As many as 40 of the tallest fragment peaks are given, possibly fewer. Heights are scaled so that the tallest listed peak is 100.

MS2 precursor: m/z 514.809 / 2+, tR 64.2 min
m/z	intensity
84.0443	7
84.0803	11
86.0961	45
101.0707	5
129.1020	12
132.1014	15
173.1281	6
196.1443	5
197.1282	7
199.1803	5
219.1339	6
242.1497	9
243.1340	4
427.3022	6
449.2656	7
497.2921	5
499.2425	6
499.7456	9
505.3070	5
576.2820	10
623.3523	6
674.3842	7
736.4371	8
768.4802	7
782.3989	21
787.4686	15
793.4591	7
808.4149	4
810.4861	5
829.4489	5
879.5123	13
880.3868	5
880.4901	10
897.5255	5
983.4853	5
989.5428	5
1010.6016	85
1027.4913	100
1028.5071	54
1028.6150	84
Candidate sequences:
1. QLIREIGSI 99%
Formula: C45H81N13O14 | Cleavages seen: 4 of 8 | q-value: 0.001 | Organism: Homo sapiens | Observed mass: 1027.603 Da
Assignments:
84.0443  imm. E-H2O
86.0961  imm. L/I
101.0707  a1+
132.1014  y1+
219.1339  y2+
242.1497  b2+
449.2656  b8++
623.3523  b5-NH3+
674.3842  y6+
736.4371  b6-NH3+
787.4686  y7+
793.4591  b7-NH3+
810.4861  b7+
879.5123  b8-H2O+
880.4901  b8-NH3+
897.5255  b8+
1028.6150  precursor+

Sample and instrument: Species of origin: Homo sapiens. Take into account that no protease digestion was applied to these peptides. Mass spectrometer: Orbitrap Fusion.